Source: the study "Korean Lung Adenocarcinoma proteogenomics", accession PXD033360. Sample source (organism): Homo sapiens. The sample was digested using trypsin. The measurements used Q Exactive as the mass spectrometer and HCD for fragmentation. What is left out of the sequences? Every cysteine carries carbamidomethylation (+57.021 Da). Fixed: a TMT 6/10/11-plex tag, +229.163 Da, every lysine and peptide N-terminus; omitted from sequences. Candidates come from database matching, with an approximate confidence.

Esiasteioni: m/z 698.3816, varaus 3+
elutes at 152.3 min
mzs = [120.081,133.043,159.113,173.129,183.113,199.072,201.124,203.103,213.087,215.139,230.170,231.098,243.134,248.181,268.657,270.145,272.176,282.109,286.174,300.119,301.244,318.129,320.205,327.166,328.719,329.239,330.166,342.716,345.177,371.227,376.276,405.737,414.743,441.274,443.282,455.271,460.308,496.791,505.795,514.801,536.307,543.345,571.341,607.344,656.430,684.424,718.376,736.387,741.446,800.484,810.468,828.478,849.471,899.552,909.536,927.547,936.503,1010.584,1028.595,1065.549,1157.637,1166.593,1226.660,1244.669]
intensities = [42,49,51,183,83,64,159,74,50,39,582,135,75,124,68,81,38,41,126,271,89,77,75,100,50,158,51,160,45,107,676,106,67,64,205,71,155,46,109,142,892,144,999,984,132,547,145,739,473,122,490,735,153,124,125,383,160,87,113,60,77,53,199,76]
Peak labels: y1 +K 376.276, y2 +C 536.307, y2^2 268.657, y3 +A 607.344, y4 +Q(+0.98) 736.387, y5 +L 849.471, y6 +S 936.503, y7 +E 1065.549, y8 +T 1166.593, b1 +V 329.239, b2 +N 443.282, b3 +Q 571.341, b4 +I 684.424, b5 +G 741.446, b6 +S 828.478, b7 +V 927.547, b8 +T 1028.595, b9 +E 1157.637, b10 +S 1244.669, y4-18 718.376, b6-18 810.468, b7-18 909.536, b8-18 1010.584, b10-18 1226.660, a1 301.244, a3 543.345, a4 656.430, a6 800.484, a7 899.552, internal VT-28 173.129, internal VT-18 183.113, internal VT 201.124, internal TE-28 203.103, internal TE-18 213.087, internal LQ(+0.98)-28 215.139, internal TE 231.098, internal LQ(+0.98) 243.134, internal TES-18 300.119, internal TES 318.129, internal VTE 330.166, internal GSVT 345.177, imm C(cam) 133.043, whole tag 230.170
ID: VNQIGSVTESLQ(+0.98)ACK
Assignment confidence: low, 50%
Next best: VNQIGSVTESIQ(+0.98)ACK (low, 50%)
Observed mass: 2092.123 Da